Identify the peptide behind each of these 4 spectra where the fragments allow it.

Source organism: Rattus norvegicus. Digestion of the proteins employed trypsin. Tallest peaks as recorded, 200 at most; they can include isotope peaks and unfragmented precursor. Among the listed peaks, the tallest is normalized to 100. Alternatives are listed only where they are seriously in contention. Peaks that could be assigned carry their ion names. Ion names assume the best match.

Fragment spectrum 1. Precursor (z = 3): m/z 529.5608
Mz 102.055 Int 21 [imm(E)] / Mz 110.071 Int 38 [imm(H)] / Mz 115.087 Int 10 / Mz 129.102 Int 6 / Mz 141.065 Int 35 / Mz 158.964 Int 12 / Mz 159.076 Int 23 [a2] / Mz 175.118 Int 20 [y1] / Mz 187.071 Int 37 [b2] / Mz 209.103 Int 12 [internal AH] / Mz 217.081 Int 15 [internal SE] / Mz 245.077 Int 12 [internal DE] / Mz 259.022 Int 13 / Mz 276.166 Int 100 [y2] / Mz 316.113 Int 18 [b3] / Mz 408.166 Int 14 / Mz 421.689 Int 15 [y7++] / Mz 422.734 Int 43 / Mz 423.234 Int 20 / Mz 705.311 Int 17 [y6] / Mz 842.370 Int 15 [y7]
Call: ADEAASEAHQEGDTR (confidence 90%)
Calculated monoisotopic mass: 1585.6605 Da
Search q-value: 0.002
Measured neutral mass: 1585.661 Da
Termini: one end was not made by the enzyme

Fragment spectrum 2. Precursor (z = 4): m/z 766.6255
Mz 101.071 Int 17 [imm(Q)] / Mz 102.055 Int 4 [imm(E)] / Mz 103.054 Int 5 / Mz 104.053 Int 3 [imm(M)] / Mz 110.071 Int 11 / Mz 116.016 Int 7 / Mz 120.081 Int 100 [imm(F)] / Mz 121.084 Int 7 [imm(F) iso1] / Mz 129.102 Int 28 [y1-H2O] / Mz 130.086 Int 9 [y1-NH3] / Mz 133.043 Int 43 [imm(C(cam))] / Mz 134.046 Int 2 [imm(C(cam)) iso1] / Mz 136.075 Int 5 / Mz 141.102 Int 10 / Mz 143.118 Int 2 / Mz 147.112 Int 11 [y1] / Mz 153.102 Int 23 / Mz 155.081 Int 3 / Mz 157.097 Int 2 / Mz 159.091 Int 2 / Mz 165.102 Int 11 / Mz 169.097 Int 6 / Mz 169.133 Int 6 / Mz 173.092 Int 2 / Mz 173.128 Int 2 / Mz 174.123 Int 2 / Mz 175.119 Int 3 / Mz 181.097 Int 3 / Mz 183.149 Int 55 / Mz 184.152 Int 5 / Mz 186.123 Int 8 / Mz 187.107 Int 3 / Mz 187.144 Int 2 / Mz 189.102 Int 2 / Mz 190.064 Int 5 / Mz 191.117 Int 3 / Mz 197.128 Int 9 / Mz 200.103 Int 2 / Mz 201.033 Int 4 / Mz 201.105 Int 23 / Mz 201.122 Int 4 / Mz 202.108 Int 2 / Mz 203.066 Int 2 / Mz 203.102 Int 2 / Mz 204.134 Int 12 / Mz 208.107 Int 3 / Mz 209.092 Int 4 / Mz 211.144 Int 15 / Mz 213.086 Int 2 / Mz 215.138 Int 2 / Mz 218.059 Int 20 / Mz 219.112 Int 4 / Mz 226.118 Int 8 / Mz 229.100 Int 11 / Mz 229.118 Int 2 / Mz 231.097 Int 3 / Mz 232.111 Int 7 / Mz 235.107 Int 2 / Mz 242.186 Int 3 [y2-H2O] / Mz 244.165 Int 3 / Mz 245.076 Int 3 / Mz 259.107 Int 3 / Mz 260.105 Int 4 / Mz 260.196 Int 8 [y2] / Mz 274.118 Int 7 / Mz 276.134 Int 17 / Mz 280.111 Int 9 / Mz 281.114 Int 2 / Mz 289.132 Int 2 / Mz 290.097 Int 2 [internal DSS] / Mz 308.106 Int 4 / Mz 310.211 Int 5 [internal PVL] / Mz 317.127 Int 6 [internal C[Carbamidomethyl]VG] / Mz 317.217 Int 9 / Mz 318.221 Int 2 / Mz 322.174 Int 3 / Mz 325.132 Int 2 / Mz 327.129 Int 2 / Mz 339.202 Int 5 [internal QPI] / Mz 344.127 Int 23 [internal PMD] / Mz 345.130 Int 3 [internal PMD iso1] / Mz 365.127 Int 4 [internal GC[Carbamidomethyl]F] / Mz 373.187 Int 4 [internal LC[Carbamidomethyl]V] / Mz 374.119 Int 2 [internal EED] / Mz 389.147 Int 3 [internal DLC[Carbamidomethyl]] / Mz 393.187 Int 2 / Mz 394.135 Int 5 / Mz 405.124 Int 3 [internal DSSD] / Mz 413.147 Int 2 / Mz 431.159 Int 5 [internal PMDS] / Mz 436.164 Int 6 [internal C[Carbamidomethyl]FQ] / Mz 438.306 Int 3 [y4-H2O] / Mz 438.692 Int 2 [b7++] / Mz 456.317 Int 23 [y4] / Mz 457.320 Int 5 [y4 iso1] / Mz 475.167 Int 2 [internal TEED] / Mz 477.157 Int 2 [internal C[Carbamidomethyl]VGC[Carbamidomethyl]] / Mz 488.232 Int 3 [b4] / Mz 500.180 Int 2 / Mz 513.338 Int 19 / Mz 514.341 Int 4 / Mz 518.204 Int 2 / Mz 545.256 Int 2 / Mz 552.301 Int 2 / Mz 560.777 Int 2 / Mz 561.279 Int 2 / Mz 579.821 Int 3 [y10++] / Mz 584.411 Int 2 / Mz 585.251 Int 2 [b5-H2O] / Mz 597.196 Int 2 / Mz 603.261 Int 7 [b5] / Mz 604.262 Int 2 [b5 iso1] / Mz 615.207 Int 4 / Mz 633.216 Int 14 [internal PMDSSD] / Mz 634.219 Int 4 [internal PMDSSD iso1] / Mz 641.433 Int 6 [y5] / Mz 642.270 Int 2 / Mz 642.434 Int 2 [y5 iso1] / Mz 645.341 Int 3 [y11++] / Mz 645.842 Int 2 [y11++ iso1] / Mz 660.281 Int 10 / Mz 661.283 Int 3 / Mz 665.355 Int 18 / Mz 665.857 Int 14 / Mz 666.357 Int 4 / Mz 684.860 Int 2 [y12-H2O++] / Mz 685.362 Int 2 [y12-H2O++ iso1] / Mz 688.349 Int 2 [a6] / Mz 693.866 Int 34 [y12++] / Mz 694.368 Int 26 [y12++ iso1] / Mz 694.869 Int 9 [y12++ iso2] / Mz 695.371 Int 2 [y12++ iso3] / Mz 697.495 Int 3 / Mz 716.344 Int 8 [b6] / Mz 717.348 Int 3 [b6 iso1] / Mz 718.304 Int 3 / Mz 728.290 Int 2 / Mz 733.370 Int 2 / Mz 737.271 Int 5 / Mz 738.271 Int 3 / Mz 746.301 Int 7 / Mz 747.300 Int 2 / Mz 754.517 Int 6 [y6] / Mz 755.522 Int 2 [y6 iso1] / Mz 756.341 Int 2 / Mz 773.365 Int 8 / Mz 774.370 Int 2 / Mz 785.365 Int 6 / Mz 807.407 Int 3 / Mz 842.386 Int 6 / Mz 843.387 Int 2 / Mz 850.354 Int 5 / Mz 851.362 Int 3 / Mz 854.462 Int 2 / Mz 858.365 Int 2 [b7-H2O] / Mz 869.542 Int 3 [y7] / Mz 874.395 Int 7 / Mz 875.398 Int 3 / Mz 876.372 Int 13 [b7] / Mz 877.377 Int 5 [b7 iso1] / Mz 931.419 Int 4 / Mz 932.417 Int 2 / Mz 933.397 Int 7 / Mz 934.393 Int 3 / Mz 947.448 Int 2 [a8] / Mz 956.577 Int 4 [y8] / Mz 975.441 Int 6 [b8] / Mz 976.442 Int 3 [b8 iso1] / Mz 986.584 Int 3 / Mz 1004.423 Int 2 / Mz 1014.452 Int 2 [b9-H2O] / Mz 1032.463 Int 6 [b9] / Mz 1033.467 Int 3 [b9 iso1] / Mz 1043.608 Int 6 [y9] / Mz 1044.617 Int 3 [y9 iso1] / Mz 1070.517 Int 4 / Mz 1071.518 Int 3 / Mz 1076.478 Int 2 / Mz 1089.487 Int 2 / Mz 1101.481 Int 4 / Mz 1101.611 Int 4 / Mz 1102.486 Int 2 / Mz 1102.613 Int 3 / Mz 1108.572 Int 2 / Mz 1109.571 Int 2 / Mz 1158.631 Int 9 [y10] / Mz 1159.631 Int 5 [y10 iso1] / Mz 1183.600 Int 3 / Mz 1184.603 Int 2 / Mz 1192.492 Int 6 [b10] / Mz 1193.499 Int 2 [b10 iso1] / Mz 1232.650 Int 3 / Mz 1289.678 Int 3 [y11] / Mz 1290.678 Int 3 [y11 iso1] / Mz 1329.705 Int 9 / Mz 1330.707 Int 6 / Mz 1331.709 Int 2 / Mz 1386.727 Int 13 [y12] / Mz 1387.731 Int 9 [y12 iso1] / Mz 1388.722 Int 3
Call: KTEEDLC[Carbamidomethyl]VGC[Carbamidomethyl]FQPIPMDSSDLK[Carbamidomethyl]PVLK (confidence 75%)
Measured neutral mass: 3062.473 Da

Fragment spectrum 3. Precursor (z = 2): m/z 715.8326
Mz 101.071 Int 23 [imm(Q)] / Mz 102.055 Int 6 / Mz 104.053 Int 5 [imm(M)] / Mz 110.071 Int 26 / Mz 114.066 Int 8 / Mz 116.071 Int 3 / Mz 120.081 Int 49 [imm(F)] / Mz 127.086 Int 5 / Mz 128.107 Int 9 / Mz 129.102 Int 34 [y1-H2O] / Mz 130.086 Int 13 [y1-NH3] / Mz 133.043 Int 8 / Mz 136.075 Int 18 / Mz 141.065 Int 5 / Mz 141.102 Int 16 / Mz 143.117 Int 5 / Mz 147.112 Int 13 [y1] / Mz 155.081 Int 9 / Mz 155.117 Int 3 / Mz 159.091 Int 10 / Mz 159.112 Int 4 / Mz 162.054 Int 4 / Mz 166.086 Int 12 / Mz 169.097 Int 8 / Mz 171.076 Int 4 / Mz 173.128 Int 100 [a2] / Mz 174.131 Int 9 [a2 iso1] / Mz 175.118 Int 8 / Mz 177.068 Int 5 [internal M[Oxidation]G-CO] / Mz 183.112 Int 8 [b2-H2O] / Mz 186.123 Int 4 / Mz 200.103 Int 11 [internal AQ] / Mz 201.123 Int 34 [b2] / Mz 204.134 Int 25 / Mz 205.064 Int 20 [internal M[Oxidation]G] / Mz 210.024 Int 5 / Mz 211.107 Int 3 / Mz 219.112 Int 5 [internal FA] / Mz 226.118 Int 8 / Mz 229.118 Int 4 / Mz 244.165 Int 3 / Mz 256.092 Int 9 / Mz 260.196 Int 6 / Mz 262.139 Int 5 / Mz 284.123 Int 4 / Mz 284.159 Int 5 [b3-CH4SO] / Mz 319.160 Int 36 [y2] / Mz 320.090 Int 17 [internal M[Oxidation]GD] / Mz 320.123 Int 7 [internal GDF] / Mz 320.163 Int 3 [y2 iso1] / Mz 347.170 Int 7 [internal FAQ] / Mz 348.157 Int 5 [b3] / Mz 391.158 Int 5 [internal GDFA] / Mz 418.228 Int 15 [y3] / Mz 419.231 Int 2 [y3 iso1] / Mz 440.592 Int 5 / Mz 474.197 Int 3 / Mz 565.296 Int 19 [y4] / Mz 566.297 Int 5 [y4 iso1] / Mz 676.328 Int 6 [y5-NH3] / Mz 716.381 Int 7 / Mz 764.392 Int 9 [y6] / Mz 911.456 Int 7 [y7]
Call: TVM[Oxidation]GDFAQFVD[Carbamidomethyl]K (confidence 70%)
Measured neutral mass: 1429.651 Da

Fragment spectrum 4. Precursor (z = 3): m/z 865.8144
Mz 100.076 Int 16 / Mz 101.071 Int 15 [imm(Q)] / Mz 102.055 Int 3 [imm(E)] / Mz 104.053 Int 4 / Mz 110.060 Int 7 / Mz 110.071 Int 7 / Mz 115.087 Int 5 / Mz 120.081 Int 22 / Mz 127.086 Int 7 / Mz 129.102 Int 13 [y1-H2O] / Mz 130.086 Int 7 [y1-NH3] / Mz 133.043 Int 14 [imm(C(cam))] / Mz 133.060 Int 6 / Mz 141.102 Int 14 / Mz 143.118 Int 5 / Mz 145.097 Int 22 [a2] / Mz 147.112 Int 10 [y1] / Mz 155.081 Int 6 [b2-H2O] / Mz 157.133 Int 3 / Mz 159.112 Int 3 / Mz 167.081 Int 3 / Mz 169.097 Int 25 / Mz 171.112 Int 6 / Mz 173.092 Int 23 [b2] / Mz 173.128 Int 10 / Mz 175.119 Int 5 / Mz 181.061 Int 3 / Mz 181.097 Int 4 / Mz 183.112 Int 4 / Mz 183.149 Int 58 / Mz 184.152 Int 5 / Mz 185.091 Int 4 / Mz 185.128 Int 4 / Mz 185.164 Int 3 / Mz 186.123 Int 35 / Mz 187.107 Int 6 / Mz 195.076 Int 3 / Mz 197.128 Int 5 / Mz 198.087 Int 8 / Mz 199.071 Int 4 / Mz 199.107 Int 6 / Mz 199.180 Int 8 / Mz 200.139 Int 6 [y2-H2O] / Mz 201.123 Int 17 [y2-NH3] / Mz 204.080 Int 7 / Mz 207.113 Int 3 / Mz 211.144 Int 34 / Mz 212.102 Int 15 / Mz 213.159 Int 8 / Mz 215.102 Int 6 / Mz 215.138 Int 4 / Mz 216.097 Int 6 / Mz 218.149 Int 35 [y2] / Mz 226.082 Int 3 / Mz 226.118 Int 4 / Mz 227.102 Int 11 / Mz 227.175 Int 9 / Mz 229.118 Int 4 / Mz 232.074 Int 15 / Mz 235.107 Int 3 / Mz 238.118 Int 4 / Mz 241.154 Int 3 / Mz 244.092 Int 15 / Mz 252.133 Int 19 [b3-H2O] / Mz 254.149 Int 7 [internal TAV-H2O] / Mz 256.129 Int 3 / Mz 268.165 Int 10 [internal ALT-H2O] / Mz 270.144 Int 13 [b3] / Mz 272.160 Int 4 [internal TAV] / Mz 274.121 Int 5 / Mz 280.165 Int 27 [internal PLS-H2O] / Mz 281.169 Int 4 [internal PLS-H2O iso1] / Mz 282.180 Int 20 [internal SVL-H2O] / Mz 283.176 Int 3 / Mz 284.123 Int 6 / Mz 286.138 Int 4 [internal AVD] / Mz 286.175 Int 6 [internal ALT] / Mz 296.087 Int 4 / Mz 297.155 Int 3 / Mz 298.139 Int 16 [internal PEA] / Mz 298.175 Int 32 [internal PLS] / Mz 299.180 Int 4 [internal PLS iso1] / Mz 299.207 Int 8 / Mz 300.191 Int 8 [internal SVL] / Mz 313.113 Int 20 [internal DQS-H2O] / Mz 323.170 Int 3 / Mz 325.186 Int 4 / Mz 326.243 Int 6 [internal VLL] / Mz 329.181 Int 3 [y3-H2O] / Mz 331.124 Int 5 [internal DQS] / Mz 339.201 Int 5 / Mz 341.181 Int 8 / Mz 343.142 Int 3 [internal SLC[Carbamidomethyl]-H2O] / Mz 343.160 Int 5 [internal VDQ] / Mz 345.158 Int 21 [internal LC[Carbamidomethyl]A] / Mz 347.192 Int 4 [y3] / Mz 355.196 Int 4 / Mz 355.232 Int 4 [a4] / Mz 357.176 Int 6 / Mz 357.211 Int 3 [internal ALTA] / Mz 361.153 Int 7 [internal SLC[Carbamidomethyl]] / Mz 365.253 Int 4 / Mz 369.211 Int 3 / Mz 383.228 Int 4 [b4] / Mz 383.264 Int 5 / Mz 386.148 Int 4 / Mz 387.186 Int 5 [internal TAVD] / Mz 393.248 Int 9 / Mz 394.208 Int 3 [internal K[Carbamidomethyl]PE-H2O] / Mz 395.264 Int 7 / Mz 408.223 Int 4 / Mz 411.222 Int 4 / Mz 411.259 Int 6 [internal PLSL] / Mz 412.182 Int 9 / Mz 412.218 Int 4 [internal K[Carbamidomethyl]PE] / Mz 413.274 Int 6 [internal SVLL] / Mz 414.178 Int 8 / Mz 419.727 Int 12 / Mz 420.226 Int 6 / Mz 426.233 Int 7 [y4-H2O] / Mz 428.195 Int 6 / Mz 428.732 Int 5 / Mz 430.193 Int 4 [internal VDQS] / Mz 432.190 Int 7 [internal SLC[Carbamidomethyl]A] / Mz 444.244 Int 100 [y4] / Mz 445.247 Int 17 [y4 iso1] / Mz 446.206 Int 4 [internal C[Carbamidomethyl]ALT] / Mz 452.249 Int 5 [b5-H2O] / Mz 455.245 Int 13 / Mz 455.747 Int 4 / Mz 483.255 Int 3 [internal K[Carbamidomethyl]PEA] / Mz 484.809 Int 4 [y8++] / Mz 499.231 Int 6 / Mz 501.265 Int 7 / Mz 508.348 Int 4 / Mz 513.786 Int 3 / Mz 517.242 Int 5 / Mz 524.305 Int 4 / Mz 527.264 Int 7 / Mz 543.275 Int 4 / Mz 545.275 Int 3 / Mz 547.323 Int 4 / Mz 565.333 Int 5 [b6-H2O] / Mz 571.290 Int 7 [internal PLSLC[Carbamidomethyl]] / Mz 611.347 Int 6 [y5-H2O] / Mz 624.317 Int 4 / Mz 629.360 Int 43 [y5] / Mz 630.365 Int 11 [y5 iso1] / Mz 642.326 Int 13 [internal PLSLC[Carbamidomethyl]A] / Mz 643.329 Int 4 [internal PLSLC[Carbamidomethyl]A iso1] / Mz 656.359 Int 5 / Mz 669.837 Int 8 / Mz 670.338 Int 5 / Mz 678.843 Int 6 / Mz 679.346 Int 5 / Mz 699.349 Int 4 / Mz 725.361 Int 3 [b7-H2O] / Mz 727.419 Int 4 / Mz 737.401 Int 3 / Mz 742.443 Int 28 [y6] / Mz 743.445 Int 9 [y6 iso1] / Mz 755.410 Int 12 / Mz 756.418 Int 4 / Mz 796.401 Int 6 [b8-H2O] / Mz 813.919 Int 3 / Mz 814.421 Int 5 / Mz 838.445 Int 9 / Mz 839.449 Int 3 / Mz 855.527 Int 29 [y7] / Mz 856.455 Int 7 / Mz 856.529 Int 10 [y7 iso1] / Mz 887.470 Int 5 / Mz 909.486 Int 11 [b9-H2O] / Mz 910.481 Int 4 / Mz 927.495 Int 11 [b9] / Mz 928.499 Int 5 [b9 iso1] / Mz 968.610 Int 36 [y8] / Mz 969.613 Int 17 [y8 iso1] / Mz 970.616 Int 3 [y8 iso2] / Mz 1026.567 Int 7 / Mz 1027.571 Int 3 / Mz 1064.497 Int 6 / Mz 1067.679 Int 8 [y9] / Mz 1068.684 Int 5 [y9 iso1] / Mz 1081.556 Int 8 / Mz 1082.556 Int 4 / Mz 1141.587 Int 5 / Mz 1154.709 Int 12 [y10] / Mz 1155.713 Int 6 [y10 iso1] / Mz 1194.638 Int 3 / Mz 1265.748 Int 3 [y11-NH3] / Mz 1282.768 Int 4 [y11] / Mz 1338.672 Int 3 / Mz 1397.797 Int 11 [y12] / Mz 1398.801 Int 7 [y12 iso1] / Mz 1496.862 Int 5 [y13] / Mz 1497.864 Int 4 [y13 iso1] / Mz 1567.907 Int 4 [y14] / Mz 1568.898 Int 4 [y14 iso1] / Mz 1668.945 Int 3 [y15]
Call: ATPLSLC[Carbamidomethyl]ALTAVDQSVLLLK[Carbamidomethyl]PEAK (confidence 75%)
Measured neutral mass: 2594.421 Da